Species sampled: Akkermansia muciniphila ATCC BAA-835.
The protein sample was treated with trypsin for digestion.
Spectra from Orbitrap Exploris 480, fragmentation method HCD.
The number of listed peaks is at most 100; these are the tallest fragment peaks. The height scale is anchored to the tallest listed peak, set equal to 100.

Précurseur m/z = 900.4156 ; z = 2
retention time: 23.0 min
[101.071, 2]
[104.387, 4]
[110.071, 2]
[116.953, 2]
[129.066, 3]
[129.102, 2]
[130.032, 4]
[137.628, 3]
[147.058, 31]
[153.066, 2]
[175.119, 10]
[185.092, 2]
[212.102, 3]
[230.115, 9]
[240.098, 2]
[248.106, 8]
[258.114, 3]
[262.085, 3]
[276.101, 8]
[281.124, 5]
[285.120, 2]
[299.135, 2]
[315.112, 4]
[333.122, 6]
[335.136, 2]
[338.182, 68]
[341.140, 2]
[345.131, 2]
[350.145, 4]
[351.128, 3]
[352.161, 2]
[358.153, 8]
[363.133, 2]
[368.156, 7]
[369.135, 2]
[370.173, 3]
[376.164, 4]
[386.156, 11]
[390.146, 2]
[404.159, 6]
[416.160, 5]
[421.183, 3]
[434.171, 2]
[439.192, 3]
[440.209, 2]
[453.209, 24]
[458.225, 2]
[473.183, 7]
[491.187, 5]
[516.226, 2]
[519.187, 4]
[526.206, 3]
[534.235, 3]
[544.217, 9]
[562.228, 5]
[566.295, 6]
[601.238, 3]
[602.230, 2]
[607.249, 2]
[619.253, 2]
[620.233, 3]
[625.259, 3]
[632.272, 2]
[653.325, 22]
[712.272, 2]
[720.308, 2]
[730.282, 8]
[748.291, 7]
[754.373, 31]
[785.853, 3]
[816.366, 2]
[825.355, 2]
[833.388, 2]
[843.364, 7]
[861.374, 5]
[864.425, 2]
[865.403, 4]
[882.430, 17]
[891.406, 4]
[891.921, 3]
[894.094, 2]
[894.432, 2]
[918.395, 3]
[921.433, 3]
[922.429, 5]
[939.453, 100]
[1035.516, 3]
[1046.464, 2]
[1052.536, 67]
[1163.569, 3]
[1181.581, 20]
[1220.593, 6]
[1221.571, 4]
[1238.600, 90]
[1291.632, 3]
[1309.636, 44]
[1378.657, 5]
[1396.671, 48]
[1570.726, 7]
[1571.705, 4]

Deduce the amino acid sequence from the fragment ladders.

Precursor neutral mass is 1798.817 Da (m/z 900.4156, charge state 2+).

y series (read from the C-terminus; start 19.018, water plus a proton):
y1 175.119: +156.101 = R
y2 338.182: +163.063 = Y
y3 453.209: +115.027 = D
y4 566.295: +113.086 = L/I
y5 653.325: +87.030 = S
y6 754.373: +101.048 = T
y7 882.430: +128.057 = Q
y8 939.453: +57.023 = G
y9 1052.536: +113.083 = L/I
y10 1181.581: +129.045 = E
y11 1238.600: +57.019 = G
y12 1309.636: +71.036 = A
y13 1396.671: +87.035 = S
y? 1570.726: +174.055 = possibly A + C, or S + S
Gap from the last y ion to MH+: 229.10 = possibly Q + T

Here is the b series, read from the N-terminus and starting from a proton (1.007):
b? 129.066: +128.059 = possibly Q, or A + G
b? 230.115: +101.049 = T
b? 404.159: +174.044 = possibly A + C
b? 491.187: +87.028 = S
b? 562.228: +71.041 = A
b? 619.253: +57.025 = G
b? 748.291: +129.038 = E
b? 861.374: +113.083 = L/I
b? 918.395: +57.021 = G
b? 1046.464: +128.069 = Q

Result: (128.059 Da)T(174.044 Da)SAGELGQTSLDYR, incomplete where a mass is shown. L stands for leucine or isoleucine, which have the same mass.

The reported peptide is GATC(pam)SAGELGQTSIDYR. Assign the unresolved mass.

128.059 = GA (calculated 128.059)
174.044 = C(pam) (calculated 174.046)
The whole peptide comes to 1798.816 Da, against 1798.817 measured.

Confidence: 90%
Explained peaks: 175.12 is y1, 338.18 is y2, 453.21 is y3, 566.30 is y4, 653.33 is y5, 754.37 is y6, 882.43 is y7, 939.45 is y8, 1052.54 is y9, 1181.58 is y10, 1238.60 is y11, 1309.64 is y12, 1396.67 is y13, 1570.73 is y14, 785.85 is y14++, 129.07 is b2, 230.12 is b3, 404.16 is b4, 491.19 is b5, 562.23 is b6, 619.25 is b7, 748.29 is b8, 861.37 is b9, 918.40 is b10, 1046.46 is b11, 864.43 is y7-H2O, 865.40 is y7-NH3, 921.43 is y8-H2O, 922.43 is y8-NH3, 1035.52 is y9-NH3, 1163.57 is y10-H2O, 1220.59 is y11-H2O, 1221.57 is y11-NH3, 1291.63 is y12-H2O, 1378.66 is y13-H2O, 212.10 is b3-H2O, 473.18 is b5-H2O, 544.22 is b6-H2O, 601.24 is b7-H2O, 730.28 is b8-H2O, 843.36 is b9-H2O, 101.07 is a2, 376.16 is a4, 534.24 is a6, 891.41 is precursor-H2O++, 248.11 is int TC(pam)-CO, 262.09 is int C(pam)S, 276.10 is int TC(pam), 315.11 is int C(pam)SA-H2O, 333.12 is int C(pam)SA, 363.13 is int TC(pam)S, 390.15 is int C(pam)SAG, 434.17 is int ATC(pam)S